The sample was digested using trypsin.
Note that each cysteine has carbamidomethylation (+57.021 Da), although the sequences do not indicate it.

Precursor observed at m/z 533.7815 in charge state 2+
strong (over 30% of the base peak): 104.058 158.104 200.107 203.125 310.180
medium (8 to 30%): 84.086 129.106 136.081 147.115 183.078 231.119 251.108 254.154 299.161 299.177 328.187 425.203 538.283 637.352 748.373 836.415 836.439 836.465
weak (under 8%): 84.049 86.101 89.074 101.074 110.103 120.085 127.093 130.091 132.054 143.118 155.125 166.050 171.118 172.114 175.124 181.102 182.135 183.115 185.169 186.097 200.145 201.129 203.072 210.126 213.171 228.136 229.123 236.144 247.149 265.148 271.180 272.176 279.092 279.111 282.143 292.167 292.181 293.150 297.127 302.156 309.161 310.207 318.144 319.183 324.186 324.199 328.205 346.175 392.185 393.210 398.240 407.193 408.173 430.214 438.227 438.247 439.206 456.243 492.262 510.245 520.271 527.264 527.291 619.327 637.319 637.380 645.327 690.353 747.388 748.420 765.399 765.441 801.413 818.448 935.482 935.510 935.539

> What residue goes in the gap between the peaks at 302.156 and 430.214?
Gap: 128.058 | Match: glutamine (Q) | Residue mass: 128.059

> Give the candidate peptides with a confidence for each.
MVAQVLDYK
Estimated probability: 99%
Competing matches: -

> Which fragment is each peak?
101.074 -> imm. Q | 129.106 -> y(1)-H2O | 130.091 -> y(1)-NH3 | 147.115 -> y(1) | 203.125 -> a(2) | 231.119 -> b(2) | 292.167 -> y(2)-H2O | 293.150 -> y(2)-NH3 | 299.177 -> int(VAQ) | 302.156 -> b(3) | 310.180 -> y(2) | 319.183 -> y(5)++ | 328.187 -> int(VLD) | 392.185 -> int(LDY) | 398.240 -> int(VAQV) | 407.193 -> y(3)-H2O | 408.173 -> y(3)-NH3 | 425.203 -> y(3) | 430.214 -> b(4) | 456.243 -> int(QVLD) | 520.271 -> y(4)-H2O | 538.283 -> y(4) | 619.327 -> y(5)-H2O | 637.352 -> y(5) | 747.388 -> y(6)-H2O | 748.373 -> y(6)-NH3 | 765.399 -> y(6) | 818.448 -> y(7)-H2O | 836.439 -> y(7) | 935.510 -> y(8)

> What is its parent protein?
GDP-L-fucose synthase (fcl, A0A518YGX6, Helicobacter pylori), residues 251 to 259; number of other genes with the same peptide: 1.

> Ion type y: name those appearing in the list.
y1, y2, y3, y4, y5, y6, y7 and y8.

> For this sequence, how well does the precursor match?
Error in ppm: -4.1 (calculated m/z 533.7837).

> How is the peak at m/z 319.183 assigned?
It is y(5)++ at m/z 319.183: the last 5 residues (VLDYK), charge 2+.